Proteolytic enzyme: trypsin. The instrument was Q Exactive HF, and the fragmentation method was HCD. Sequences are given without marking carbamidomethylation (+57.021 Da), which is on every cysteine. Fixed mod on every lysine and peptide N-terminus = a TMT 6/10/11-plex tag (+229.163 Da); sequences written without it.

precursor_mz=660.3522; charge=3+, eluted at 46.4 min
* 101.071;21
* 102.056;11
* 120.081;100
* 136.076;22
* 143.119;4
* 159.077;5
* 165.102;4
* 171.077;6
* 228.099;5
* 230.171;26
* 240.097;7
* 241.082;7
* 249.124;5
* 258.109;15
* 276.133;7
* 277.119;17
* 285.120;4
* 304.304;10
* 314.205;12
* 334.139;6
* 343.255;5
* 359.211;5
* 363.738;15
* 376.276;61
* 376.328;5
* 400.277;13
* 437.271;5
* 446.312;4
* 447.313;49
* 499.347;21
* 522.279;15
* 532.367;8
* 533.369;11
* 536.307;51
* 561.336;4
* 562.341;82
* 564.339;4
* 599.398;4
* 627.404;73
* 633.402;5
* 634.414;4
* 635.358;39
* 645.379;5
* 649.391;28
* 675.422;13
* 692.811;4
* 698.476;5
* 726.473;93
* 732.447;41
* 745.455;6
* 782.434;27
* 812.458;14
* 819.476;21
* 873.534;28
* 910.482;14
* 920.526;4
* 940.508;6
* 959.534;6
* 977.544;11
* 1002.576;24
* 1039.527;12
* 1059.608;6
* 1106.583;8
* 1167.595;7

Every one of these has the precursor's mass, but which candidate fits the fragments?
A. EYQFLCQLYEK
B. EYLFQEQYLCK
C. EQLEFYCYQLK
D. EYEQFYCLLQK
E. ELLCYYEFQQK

B (EYLFQEQYLCK).

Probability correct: 99%
Annotation:
101.071: immonium Q
102.056: immonium E
120.081: immonium F
136.076: immonium Y
230.171: intact tag
359.211: b1
376.276: y1
522.279: b2
536.307: y2
635.358: b3
649.391: y3
782.434: b4
812.458: y4
910.482: b5
940.508: y5
1039.527: b6
1167.595: b7